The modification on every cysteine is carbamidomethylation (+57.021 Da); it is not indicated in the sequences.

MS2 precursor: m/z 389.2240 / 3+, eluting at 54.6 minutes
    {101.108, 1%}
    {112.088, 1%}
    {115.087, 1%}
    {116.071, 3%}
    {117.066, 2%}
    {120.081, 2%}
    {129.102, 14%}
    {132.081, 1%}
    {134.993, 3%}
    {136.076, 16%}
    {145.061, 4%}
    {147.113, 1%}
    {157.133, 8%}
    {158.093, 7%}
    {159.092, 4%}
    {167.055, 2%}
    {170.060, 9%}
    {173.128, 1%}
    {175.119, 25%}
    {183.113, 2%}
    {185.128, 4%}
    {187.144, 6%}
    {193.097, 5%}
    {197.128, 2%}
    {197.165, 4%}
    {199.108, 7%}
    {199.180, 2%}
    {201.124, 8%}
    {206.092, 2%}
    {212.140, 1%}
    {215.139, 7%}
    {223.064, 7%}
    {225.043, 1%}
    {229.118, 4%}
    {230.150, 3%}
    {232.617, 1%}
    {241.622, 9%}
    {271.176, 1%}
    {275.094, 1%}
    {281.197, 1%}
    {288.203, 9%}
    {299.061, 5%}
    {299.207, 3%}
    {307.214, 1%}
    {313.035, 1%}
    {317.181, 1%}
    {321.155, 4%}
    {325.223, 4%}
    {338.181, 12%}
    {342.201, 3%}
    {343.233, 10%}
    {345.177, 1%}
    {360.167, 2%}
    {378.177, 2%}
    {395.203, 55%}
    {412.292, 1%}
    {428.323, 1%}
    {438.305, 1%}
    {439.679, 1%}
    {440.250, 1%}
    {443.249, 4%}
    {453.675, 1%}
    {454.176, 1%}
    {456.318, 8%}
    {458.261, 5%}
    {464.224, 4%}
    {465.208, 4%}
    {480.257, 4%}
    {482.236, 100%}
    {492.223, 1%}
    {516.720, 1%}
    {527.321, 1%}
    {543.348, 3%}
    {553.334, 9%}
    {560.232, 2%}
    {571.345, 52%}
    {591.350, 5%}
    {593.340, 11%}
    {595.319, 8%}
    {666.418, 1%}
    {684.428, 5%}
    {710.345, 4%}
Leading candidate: KTLLDISGYR
How sure: confident, 99%
Alternatives: none close
Mass error: -0.1 ppm
Explained intensity: 73%
Bond coverage: 8 of 9
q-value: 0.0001
Neutral mass: 1164.650 Da
Order not shown by the fragments: K1-T2
Labelled peaks:
101.108,a1
112.088,R-NH3 immonium
117.066,int. SG-CO
136.076,Y immonium
145.061,int. SG
158.093,y1-NH3
173.128,int. IS-CO
175.119,y1
183.113,int. IS-H2O
187.144,int. TL-CO
197.128,int. TL-H2O
201.124,int. IS
212.140,b2-H2O
215.139,int. TL
229.118,int. LD
230.150,b2
232.617,y4-H2O^2
241.622,y4^2
321.155,y2-NH3
325.223,b3-H2O
338.181,y2
342.201,int. LLD
343.233,b3
378.177,y3-NH3
395.203,y3
428.323,a4
438.305,b4-H2O
443.249,int. TLLD
456.318,b4
464.224,y4-H2O
465.208,y4-NH3
482.236,y4
543.348,a5
553.334,b5-H2O
571.345,b5
595.319,y5
666.418,b6-H2O
684.428,b6
710.345,y6

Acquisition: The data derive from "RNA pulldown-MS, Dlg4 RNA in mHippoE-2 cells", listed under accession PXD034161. Sample source (organism): Mus musculus. Sample details: strain: mHippoE-2; material: hippocampal cell line lysate; extract: RNA pulldown, streptavidin-agarose, biotin elution. The digestion used trypsin. Instrument: Q Exactive HF.